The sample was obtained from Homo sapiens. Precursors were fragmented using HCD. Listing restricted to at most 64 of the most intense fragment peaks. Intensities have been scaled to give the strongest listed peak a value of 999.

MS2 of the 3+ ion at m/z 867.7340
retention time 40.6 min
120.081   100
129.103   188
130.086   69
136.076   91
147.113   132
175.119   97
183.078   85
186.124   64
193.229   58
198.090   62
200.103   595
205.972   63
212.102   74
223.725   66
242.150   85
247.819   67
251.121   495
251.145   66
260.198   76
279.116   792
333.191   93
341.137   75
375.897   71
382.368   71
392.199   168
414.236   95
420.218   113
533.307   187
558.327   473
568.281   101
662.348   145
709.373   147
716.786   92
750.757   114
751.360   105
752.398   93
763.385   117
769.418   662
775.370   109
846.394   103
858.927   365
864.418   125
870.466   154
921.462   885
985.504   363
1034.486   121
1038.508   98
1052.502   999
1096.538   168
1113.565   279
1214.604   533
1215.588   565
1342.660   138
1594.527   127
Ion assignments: y1+ (175.119), y3+ (333.191), y4+ (420.218), y5+ (533.307), y6+ (662.348), y7+ (763.385), y9+ (921.462), y10+ (1052.502), b2+ (200.103), b4+ (414.236), y10-H2O+ (1034.486), b2-NH3+ (183.078)
Rank 1: AQITSSDAMSSQQNVMGTTEISSAR isolated at M+1
Probability correct: 25%
Also possible: AQITSSDAMSSQQ[Deamidated]NVMGTTEISSAR - 20%; AQITSSDAMSSQQN[Deamidated]VMGTTEISSAR - 20%; AQITSSDAMSSQ[Deamidated]QNVMGTTEISSAR - 20%
Protein match: Alsin (ALS2, Q96Q42)
Location: 310-334
Protein's organism: Homo sapiens
Observed mass: 2600.180 Da (M+1 peak)